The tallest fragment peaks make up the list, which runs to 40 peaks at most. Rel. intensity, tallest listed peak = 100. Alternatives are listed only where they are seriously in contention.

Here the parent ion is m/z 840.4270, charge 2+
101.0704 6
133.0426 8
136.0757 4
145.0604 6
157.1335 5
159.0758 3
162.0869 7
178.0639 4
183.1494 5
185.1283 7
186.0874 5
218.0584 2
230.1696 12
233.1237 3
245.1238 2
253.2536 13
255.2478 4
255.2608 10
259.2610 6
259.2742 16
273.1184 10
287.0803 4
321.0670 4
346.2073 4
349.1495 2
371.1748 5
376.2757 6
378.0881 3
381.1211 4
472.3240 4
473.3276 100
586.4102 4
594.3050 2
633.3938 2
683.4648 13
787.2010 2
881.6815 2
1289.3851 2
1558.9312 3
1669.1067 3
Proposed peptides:
  LASGQYGC(cam)C(cam)PIPK(tmt) (fair, 80%)
  anything else (speculative, 20%)
Neutral mass: 1678.839 Da
Peaks accounted for:
ion	m/z
imm. Q	101.0704
imm. C(cam)	133.0426
imm. Y	136.0757
SG internal	145.0604
a2	157.1335
AS internal	159.0758
b2	185.1283
GQ internal	186.0874
GC(cam) internal	218.0584
cleaved tag	230.1696
SGQ internal	273.1184
C(cam)C(cam) internal	321.0670
GQY internal	349.1495
C(cam)PI internal	371.1748
y1	376.2757
GC(cam)C(cam) internal	378.0881
YGC(cam) internal	381.1211
y2	473.3276
y3	586.4102
y4	683.4648

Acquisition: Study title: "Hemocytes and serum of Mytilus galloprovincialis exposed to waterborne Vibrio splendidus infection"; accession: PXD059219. Source organism: Mytilus galloprovincialis. Enzyme used for proteolysis: trypsin. MS used: LTQ Orbitrap Elite.